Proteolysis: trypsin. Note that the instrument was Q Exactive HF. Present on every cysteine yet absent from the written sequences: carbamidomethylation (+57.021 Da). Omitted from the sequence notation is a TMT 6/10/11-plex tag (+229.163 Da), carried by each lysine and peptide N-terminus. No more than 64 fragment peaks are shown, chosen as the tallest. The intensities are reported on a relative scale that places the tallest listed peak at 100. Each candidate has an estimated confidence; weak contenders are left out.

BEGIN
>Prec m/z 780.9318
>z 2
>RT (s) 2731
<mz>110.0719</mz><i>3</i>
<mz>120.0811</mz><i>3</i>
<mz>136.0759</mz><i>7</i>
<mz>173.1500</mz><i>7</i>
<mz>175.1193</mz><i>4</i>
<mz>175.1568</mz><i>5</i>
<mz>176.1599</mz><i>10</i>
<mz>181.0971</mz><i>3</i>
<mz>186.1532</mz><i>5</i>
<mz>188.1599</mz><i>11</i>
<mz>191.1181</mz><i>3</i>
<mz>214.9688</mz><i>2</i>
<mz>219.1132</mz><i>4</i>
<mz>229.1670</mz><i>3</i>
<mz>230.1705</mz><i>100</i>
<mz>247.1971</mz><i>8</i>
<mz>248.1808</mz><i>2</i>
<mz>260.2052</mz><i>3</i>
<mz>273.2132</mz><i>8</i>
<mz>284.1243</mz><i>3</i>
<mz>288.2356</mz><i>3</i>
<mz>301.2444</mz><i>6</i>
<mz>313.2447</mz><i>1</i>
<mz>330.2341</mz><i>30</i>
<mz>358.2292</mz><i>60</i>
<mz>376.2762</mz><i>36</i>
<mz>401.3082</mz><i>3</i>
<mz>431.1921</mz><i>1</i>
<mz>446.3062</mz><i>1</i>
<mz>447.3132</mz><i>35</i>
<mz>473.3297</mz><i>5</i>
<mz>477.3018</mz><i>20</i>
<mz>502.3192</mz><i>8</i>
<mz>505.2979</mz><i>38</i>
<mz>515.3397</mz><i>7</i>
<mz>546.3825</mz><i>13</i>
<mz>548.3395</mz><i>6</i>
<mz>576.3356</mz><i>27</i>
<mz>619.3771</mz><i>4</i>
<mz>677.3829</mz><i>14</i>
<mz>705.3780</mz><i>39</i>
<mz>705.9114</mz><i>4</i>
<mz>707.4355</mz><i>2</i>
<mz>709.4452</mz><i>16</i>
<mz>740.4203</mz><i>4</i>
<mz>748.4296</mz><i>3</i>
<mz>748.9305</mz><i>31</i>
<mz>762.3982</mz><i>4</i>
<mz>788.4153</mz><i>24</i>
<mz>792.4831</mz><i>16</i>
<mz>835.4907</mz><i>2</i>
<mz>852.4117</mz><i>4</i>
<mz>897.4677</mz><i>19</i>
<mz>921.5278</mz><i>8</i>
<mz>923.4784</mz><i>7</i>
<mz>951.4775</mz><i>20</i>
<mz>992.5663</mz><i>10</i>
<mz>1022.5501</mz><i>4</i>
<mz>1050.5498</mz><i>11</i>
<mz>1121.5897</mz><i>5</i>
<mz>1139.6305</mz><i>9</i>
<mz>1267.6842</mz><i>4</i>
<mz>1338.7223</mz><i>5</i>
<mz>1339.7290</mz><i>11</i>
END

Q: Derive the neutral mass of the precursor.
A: Using (m/z − 1.00728) × 2, the mass is 1559.849 Da.

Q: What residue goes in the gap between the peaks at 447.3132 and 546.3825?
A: Measured gap 99.0693 versus residue mass 99.0684: a match to valine (V).

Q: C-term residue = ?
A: Lysine, written K.

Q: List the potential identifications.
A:
1. QFAEM(+15.99)YVAK | very strong

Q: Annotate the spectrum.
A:
- Imm-F, 120.08
- Imm-Y, 136.08
- int(FA-CO), 191.12
- int(FA), 219.11
- intact tag, 230.17
- a1+, 330.23
- b1+, 358.23
- y1+, 376.28
- y2+, 447.31
- a2+, 477.30
- b2+, 505.30
- y3+, 546.38
- a3+, 548.34
- b3+, 576.34
- a4+, 677.38
- b4+, 705.38
- y4+, 709.45
- precursor-CH4SO++, 748.93
- b5-CH4SO+, 788.42
- y5-CH4SO+, 792.48
- b5+, 852.41
- y6-CH4SO+, 921.53
- b6-CH4SO+, 951.48
- y7-CH4SO+, 992.57
- b7-CH4SO+, 1050.55
- b8-CH4SO+, 1121.59
- y8-CH4SO+, 1139.63

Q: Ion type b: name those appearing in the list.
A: b1, b2, b3, b4 and b5.

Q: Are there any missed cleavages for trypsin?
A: None.

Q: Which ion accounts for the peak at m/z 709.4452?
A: m/z: 709.4452 | Ion: y4+ | Description: the last 4 residues (YVAK), charge 1+

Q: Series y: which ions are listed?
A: y1, y2, y3 and y4.